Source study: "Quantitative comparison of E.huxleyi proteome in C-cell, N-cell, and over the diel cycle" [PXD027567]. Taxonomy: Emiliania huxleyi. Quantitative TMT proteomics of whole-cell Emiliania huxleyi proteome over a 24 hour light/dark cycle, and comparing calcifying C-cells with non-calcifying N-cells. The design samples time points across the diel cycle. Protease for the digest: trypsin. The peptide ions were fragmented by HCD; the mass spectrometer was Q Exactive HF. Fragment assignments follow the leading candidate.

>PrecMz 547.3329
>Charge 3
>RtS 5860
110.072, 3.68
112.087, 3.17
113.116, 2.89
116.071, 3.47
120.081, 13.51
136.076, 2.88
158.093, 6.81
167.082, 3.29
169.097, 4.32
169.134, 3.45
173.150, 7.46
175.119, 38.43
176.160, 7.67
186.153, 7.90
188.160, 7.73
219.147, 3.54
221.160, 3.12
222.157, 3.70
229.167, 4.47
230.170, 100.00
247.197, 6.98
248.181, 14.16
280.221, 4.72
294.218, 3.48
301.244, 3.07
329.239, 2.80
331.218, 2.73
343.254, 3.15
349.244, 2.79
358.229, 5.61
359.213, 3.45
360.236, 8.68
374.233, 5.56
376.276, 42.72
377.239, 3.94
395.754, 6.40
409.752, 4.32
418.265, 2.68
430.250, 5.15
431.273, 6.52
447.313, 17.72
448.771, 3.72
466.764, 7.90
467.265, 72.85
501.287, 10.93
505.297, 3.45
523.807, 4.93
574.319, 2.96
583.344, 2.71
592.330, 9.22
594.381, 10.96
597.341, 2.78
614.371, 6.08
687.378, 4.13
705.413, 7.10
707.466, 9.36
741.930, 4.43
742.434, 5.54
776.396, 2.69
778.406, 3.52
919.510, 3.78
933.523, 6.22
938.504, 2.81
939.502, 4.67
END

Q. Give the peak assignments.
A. 376.28 [y1 +K(tmt)] | 447.31 [y2 +A] | 594.38 [y3 +F] | 707.47 [y4 +I] | 294.22 [b1++ +(tmt)-K(tmt)] | 374.23 [b2++ +C(cam)] | 409.75 [b3++ +A] | 933.52 [b4 +D] | 467.27 [b4++] | 523.81 [b5++ +I] | 597.34 [b6++ +F] | 120.08 [imm. F] | 230.17 [tag ion]

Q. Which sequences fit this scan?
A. (tmt)-K(tmt)C(cam)ADIFAK(tmt)
How sure: 0.99

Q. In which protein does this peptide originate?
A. Glycerol-3-phosphate dehydrogenase [NAD(+)] (EHUX00137_LOCUS27925, A0A7S3WNR7), residues 320 to 327 (shared; other genes: 2).

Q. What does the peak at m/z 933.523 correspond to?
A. The signal at m/z 933.523 corresponds to b4, namely the first 4 residues (KCAD), charge 1+.